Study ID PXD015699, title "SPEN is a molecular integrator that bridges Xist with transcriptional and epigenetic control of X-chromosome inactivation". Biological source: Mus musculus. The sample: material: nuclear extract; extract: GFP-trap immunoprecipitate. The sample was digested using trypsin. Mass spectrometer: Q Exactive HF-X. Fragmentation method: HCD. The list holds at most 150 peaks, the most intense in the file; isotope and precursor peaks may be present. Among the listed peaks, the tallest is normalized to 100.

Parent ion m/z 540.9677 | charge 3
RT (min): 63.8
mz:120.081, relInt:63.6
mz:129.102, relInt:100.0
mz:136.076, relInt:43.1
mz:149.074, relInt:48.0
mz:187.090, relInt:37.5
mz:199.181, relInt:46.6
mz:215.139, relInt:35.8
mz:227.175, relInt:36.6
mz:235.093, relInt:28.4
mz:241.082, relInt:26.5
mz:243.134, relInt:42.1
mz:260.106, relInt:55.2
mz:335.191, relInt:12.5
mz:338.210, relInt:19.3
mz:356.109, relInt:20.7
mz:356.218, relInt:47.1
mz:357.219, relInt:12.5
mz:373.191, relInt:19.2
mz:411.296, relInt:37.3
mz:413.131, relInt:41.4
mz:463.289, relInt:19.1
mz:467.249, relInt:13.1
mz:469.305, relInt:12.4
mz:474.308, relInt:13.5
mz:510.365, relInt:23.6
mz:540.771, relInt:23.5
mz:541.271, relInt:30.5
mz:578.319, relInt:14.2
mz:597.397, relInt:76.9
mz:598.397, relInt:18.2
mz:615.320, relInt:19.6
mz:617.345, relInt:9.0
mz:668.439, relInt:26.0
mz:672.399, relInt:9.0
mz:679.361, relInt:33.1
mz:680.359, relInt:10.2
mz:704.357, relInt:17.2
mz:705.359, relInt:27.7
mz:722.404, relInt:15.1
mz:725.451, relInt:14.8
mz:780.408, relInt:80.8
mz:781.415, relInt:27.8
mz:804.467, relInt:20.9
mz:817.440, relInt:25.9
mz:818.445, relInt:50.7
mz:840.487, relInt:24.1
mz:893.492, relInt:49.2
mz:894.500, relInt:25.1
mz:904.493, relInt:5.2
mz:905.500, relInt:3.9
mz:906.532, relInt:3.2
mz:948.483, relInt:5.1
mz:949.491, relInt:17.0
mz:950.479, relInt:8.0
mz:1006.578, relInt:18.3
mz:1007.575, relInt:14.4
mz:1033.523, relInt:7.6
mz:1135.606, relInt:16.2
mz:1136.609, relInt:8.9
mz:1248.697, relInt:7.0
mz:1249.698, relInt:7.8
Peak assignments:
335.19	y(3)
463.29	y(4)
578.32	y(5)
679.36	y(6)
780.41	y(7)
893.49	y(8)
1006.58	y(9)
1135.61	y(10)
1248.70	y(11)
260.11	b(2)
373.19	b(3)
615.32	b(5)
129.10	y(1)-H2O
672.40	y(12)-H2O²⁺
338.21	internal LLE-H2O
356.22	internal LLE
469.31	internal LLEI
357.22	internal LLE iso1
680.36	y(6) iso1
781.42	y(7) iso1
894.50	y(8) iso1
1007.58	y(9) iso1
1136.61	y(10) iso1
1249.70	y(11) iso1
Peptide call: MQLLEIITTDKTSK [0.99]
Mods: none | Molecular formula: C70H125N17O24S | Bonds covered: 10 of 13 | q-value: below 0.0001 | Protein match: Trifunctional enzyme subunit alpha, mitochondrial (Hadha, Q8BMS1) | Precursor neutral mass: 1619.881 Da | Residues the ladder does not order: M1-Q2, T12-K14